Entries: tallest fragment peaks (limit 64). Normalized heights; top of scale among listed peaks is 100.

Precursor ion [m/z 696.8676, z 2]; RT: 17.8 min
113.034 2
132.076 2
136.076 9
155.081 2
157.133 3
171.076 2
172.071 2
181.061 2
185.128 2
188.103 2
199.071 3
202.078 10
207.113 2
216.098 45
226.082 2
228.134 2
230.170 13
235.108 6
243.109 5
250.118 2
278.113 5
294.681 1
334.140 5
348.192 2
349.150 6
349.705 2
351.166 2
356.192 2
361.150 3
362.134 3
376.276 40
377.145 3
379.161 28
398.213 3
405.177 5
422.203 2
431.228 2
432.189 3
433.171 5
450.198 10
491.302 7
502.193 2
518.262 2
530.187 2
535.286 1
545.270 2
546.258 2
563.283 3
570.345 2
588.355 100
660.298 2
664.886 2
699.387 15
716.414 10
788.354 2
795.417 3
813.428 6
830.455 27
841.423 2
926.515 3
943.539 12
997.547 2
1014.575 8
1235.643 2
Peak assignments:
136.08	immonium Y
157.13	int(AL-28)
185.13	int(AL)
188.10	a2
199.07	b2-17
207.11	int(YA-28)
216.10	b2
228.13	int(LN)
230.17	cleaved tag
235.11	int(YA)
243.11	int(NQ)
250.12	int(NY-28)
278.11	int(NY)
348.19	int(YAL)
349.15	int(NYA)
351.17	a3
356.19	int(LNQ)
361.15	b3-18
362.13	b3-17
376.28	y1
379.16	b3
422.20	a4
432.19	b4-18
433.17	b4-17
450.20	b4
491.30	y2
535.29	a5
545.27	b5-18
546.26	b5-17
563.28	b5
570.35	y3-18
588.36	y3
660.30	b6-17
699.39	y4-17
716.41	y4
788.35	b7-17
813.43	y5-17
830.46	y5
926.52	y6-17
943.54	y6
997.55	y7-17
1014.58	y7
Sequence: TNYALNQPDK(tmt)
Reliability: very high
Competing matches: none close
Mods: a TMT 6/10/11-plex tag on K10 | Precursor error: -3.0 ppm | Explained intensity: 87% | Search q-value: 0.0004

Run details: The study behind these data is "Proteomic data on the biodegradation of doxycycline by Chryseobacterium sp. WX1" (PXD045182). The material is from Chryseobacterium sp. P567. The sample: strain: WX1; material: cells; time: 24 h; medium: doxycycline degradation medium. The proteins had been digested by trypsin. Instrument: Orbitrap Exploris 480, HCD.